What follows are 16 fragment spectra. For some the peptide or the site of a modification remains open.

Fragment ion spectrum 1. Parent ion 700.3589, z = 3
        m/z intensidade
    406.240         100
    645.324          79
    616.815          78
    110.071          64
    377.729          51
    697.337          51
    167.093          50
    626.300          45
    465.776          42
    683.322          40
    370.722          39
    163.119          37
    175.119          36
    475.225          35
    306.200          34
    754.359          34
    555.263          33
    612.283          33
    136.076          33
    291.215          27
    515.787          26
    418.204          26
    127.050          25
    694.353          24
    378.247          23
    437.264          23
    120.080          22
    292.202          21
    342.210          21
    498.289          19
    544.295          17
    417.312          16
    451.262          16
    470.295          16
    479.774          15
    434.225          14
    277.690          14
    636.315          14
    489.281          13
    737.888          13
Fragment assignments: y1 at 175.119, y3 at 418.204, y4 at 555.263, y5 at 626.300, y6 at 697.337, b1 at 417.312, b2++ at 306.200, b3++ at 370.722, b4++ at 406.240, b5++ at 479.774, b6++ at 544.295, b8++ at 645.324, b8-H2O++ at 636.315, precursor-H2O+++ at 694.353, Imm-H at 110.071, Imm-F at 120.080
Assignment: (itraq4)-K(itraq4)H(cam)EAFESDLAAHQDR 25%; (itraq4)-K(itraq4)HEAFESDLAAH(cam)QDR 10%

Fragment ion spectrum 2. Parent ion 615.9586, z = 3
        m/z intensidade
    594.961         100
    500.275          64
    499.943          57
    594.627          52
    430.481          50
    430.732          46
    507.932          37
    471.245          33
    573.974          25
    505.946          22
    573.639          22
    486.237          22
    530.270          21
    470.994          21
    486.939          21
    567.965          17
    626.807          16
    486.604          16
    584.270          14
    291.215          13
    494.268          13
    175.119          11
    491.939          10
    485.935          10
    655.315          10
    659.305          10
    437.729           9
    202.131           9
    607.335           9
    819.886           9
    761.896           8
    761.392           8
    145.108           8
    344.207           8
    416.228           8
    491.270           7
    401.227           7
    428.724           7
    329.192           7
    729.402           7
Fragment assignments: y1 at 175.119, b1 at 202.131, b3 at 344.207, b4 at 401.227, b5 at 530.270, b8++ at 428.724, b9++ at 486.237, y7-CH4SO at 655.315, precursor-CH4SO+++ at 594.627, cleaved tag at 145.108, precursor-CH4SO+++ 13C at 594.961
Assignment: (itraq4)-GAAGEP(ox)GRDGVP(ox)GGP(ox)GM(ox)R 40%

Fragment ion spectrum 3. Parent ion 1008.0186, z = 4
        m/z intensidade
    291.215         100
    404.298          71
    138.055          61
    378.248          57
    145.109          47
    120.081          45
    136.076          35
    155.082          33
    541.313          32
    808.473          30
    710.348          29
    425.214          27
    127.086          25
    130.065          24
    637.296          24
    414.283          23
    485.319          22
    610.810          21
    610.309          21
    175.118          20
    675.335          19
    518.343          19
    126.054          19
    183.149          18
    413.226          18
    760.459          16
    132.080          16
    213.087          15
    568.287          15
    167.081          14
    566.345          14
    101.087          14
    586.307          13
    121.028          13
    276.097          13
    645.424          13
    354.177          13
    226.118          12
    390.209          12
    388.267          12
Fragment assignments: y1 at 291.215, y2 at 378.248, y3 at 541.313, y6 at 808.473, b3 at 645.424, b8++ at 610.309, b10++ at 710.348, Imm-Y at 136.076, cleaved tag at 145.109, b8++ 13C at 610.810
Assignment: (itraq4)-K(itraq4)LDDQSEDEALELEGPLITPGSGSIYSSPGLYSK(itraq4) as its M+1 isotope 60%

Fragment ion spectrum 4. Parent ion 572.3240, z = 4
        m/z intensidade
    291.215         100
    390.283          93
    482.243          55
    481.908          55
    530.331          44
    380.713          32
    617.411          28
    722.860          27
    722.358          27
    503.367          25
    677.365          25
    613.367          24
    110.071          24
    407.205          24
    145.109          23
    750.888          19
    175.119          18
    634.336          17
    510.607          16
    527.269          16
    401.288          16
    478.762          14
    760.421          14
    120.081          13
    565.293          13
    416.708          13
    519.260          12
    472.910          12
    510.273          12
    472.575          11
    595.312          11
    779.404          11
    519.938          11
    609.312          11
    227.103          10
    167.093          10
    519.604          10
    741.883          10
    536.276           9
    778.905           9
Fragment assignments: y1 at 291.215, y2 at 390.283, y3 at 503.367, y4 at 617.411, b2 at 407.205, b7++ at 609.312, b9++ at 722.358, b9+++ at 481.908, b10++ at 778.905, b10+++ at 519.604, b12+++ at 595.312, int PE at 227.103, Imm-H at 110.071, Imm-F at 120.081, cleaved tag at 145.109, b9+++ 13C at 482.243, b10+++ 13C at 519.938, b9++ 13C at 722.860, b10++ 13C at 779.404
Assignment: (itraq4)-FDEH(cam)QSK(itraq4)PEILNLVK(itraq4) 55%; (itraq4)-FDE(cam)HQSK(itraq4)PEILNLVK(itraq4) 15%

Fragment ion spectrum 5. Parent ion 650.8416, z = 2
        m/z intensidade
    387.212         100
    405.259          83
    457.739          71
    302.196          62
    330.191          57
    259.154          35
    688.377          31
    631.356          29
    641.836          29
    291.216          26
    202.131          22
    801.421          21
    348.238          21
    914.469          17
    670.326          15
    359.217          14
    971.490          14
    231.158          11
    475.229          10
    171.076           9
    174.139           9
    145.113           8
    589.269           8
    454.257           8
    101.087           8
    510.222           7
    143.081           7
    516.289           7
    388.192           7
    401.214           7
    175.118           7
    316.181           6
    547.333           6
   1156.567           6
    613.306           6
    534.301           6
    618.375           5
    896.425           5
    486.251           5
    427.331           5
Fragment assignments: y1 at 291.216, y2 at 348.238, y3 at 405.259, y4 at 534.301, y5 at 631.356, y6 at 688.377, y7 at 801.421, y7++ at 401.214, y8 at 914.469, y8++ at 457.739, y9 at 971.490, y9++ at 486.251, b1 at 202.131, b2 at 259.154, b3 at 330.191, b4 at 387.212, b6 at 613.306, b7 at 670.326, b9 at 896.425, y4-H2O at 516.289, a1 at 174.139, a2 at 231.158, a3 at 302.196, a4 at 359.217, precursor-H2O++ at 641.836, int GP(ox)-CO at 143.081, int GP(ox) at 171.076, int P(ox)P(ox)GPE at 510.222
Assignment: (itraq4)-GGAGP(ox)P(ox)GPEGGK(itraq4) 90%
Theoretical neutral mass: 1299.6663 Da
Cleavages seen: 11 of 11
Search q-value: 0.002

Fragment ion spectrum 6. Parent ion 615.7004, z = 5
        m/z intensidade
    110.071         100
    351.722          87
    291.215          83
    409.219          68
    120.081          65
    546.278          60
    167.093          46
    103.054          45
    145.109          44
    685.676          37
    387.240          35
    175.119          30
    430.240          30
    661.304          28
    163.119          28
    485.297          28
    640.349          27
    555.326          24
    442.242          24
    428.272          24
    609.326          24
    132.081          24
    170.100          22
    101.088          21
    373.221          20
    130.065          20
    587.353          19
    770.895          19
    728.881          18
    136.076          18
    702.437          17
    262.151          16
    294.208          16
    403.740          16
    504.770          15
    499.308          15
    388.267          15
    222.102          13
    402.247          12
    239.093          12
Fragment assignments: y1 at 175.119, y2 at 262.151, y3 at 409.219, y4 at 546.278, y5 at 661.304, b2 at 373.221, b11++ at 728.881, b3-H2O at 442.242, b4-H2O at 555.326, b12-NH3++ at 770.895, Imm-H at 110.071, Imm-F at 120.081, cleaved tag at 145.109
Assignment: (itraq4)-IDSLLENDRQQTHMLDVMQDHFSR as its M+2 isotope 85%
Theoretical neutral mass: 3071.4675 Da
Cleavages seen: 7 of 23
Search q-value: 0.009

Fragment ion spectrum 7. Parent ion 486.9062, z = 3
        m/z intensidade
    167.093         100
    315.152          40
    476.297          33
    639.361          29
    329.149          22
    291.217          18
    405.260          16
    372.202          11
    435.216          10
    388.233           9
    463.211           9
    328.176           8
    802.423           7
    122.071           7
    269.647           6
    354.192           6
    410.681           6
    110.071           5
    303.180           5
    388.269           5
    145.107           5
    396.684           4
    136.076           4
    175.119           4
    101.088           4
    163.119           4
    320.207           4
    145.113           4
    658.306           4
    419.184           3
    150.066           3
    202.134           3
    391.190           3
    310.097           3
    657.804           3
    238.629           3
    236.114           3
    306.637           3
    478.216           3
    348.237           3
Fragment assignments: y1 at 291.217, y2 at 405.260, y3 at 476.297, y4 at 639.361, y5 at 802.423, b1 at 202.134, b2 at 303.180, b3 at 463.211, b4++ at 329.149, b5++ at 410.681, y2-NH3 at 388.233, a3 at 435.216, Imm-H at 110.071, Imm-Y at 136.076
Assignment: (itraq4)-GTC(cam)H(cam)YYANK(itraq4) 90%
Theoretical neutral mass: 1457.6965 Da
Cleavages seen: 8 of 8
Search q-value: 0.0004

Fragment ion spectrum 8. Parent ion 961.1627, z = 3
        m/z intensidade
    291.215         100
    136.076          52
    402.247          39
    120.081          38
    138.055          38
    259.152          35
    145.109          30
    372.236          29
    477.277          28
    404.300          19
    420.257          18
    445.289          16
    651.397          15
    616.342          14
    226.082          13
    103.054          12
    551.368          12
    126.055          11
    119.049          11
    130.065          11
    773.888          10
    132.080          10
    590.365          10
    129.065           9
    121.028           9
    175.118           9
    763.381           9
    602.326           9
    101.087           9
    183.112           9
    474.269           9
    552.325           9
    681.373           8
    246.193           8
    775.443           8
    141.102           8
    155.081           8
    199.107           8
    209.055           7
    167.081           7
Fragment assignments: y1 at 291.215, y2 at 420.257, y5 at 775.443, b1 at 259.152, b2 at 372.236, y2-H2O at 402.247, b4-H2O at 552.325, b5-H2O at 651.397, int PT at 199.107, Imm-Y at 136.076, cleaved tag at 145.109
Assignment: (itraq4)-NIPTVNE(cam)NLENYYLEVNQLEK(itraq4) 10%; (itraq4)-NIPTVNENLE(cam)NYYLEVNQLEK(itraq4) 10%; (itraq4)-NIPTVNENLENYYLE(cam)VNQLEK(itraq4) 10%

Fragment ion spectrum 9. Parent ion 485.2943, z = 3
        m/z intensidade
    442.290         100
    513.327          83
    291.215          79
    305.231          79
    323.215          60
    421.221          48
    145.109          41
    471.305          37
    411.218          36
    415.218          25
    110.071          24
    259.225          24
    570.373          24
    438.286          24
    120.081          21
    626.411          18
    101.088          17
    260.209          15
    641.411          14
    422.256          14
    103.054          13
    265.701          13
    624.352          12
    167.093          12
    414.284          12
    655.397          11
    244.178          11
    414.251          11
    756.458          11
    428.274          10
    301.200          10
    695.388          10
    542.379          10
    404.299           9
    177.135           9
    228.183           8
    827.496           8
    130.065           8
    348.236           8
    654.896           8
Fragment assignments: y1 at 291.215, y2 at 438.286, y4 at 624.352, y5 at 695.388, b2++ at 265.701, b3++ at 323.215, Imm-F at 120.081, cleaved tag at 145.109
Assignment: (itraq4)-LK(itraq4)DIAGEFK(itraq4) as its M+1 isotope 90%
Theoretical neutral mass: 1451.8713 Da
Cleavages seen: 6 of 8
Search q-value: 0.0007

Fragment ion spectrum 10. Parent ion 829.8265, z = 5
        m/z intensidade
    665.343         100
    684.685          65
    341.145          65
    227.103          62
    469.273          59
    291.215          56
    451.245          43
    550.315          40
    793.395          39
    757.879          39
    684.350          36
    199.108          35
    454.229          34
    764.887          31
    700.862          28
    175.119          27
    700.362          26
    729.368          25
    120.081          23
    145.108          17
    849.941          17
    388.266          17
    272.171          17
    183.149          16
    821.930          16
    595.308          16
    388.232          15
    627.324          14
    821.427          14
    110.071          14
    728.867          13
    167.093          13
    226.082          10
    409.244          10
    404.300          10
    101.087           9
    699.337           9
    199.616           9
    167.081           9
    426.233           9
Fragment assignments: -
Assignment: no peptide assigned

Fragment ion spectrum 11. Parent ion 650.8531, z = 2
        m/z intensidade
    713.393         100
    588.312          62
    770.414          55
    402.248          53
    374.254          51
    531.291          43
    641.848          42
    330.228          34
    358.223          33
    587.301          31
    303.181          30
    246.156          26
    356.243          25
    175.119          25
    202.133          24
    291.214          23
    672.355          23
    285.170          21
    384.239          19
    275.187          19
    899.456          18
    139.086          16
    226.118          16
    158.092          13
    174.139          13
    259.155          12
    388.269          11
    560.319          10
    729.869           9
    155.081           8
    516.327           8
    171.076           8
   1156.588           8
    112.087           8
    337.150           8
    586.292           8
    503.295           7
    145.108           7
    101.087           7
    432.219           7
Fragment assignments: y1 at 175.119, y2 at 246.156, y3 at 432.219, y6 at 770.414, y7 at 899.456, b1 at 202.133, b2 at 303.181, b3 at 402.248, b4 at 531.291, y1-NH3 at 158.092, b2-H2O at 285.170, b3-H2O at 384.239, a2 at 275.187, a3 at 374.254, a4 at 503.295, precursor-H2O++ at 641.848, int PQ at 226.118, Imm-R-NH3 at 112.087, cleaved tag at 145.108
Assignment: (itraq4)-GTVEPQLE(cam)AR 70%; (itraq4)-GTVE(cam)PQLEAR 5%

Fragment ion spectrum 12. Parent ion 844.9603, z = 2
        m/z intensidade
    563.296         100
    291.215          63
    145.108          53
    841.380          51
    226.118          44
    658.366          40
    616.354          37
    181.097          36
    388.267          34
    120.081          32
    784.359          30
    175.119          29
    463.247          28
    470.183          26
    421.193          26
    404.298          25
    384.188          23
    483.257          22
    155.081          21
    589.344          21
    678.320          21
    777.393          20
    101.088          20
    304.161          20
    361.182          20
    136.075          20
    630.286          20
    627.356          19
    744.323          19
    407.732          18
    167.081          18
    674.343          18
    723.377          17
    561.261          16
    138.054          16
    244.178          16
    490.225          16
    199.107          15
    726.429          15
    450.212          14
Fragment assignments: y1 at 175.119, y3 at 450.212, y4 at 563.296, y5 at 678.320, y6 at 777.393, y13++ at 723.377, b1 at 244.178, b5 at 627.356, b6 at 726.429, int PTAN at 384.188, int PTANV at 483.257, cleaved tag at 145.108
Assignment: (itraq4)-VPTANVSVVDLTC(pam)R 75%

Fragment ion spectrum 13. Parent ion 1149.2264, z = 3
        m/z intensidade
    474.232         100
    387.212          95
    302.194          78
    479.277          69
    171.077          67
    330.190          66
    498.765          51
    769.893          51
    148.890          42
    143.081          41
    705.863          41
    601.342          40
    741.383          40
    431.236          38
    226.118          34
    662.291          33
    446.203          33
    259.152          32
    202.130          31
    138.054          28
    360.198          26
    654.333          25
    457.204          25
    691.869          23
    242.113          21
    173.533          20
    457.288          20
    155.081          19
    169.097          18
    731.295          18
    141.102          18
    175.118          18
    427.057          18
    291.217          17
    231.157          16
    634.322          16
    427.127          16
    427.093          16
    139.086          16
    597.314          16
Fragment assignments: y1 at 175.118, y4 at 474.232, y6 at 662.291, b1 at 202.130, b2 at 259.152, b3 at 330.190, b4 at 387.212, b6 at 597.314, b7 at 654.333, b14++ at 705.863, b15++ at 741.383, b16++ at 769.893, y4-NH3 at 457.204, a2 at 231.157, a3 at 302.194, int AA at 143.081, int GP at 155.081, int P(ox)G at 171.077, int AGP at 226.118, int AGP(ox) at 242.113
Assignment: (itraq4)-GGAGPP(ox)GP(ox)EGGK(itraq4)GAAGP(ox)P(ox)GPPGAAGTP(ox)GLQGMP(ox)GER 10%; (itraq4)-GGAGPP(ox)GP(ox)EGGK(itraq4)GAAGPP(ox)GP(ox)PGAAGTP(ox)GLQGMP(ox)GER 10%; (itraq4)-GGAGPP(ox)GP(ox)EGGK(itraq4)GAAGP(ox)P(ox)GPP(ox)GAAGTPGLQGMP(ox)GER 10%; (itraq4)-GGAGPP(ox)GP(ox)EGGK(itraq4)GAAGPP(ox)GP(ox)P(ox)GAAGTPGLQGMP(ox)GER 10%

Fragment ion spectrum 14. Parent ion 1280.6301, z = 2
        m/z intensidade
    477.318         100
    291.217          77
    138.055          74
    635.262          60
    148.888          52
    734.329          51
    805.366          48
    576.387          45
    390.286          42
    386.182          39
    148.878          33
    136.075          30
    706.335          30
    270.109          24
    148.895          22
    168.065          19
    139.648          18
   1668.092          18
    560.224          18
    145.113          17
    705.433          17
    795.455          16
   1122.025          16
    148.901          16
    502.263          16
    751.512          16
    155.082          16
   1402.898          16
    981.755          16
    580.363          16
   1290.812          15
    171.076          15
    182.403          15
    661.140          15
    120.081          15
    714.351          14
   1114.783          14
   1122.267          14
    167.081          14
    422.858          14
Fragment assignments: -
Assignment: no reliable match

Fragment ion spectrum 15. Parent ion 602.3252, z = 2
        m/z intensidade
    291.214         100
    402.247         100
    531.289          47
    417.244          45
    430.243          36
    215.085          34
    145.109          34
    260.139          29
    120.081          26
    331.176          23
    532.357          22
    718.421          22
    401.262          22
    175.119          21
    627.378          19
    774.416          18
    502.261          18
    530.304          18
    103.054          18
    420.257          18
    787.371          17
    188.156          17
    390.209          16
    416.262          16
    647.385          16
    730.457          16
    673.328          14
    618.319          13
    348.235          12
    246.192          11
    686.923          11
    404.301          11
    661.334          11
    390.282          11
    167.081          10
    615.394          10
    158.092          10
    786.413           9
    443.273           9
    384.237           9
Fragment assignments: y1 at 175.119, y3 at 417.244, b1 at 260.139, b2 at 331.176, b3 at 430.243, b6 at 786.413, y1-NH3 at 158.092, a3 at 402.247, cleaved tag at 145.109
Assignment: (itraq4)-DAVIQDLER as its M+1 isotope 90%
Theoretical neutral mass: 1201.6425 Da
Cleavages seen: 5 of 8
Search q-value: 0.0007

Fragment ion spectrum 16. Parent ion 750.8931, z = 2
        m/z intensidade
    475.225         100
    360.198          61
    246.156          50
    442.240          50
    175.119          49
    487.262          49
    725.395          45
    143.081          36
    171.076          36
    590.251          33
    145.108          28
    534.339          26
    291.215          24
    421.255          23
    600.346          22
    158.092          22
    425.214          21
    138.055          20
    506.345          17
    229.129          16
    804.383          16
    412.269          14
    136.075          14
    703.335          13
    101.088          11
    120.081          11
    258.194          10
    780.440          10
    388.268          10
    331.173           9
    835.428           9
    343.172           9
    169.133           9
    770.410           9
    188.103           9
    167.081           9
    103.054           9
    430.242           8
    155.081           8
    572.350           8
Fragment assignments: y1 at 175.119, y2 at 246.156, y3 at 360.198, y4 at 475.225, y5 at 590.251, y6 at 703.335, y7 at 804.383, b1 at 258.194, b2 at 421.255, b3 at 534.339, y1-NH3 at 158.092, y2-NH3 at 229.129, y3-NH3 at 343.172, b5-H2O at 780.440, a3 at 506.345, Imm-Y at 136.075, cleaved tag at 145.108
Assignment: (itraq4)-IYLYTLN(deam)DNAR 99%
Theoretical neutral mass: 1499.7742 Da
Cleavages seen: 10 of 10
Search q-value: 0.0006

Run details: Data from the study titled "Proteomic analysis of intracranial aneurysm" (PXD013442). The origin of the sample is Homo sapiens. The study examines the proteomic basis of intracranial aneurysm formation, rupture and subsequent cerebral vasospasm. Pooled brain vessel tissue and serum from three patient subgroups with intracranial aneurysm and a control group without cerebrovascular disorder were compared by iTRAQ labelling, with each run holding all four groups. Conditions of this sample: material: brain vessel tissue; groups in itraq mix: control and three intracranial aneurysm subgroups (pooled). Protein digestion was performed with trypsin. Spectra were acquired by HCD fragmentation; the instrument was LTQ Orbitrap.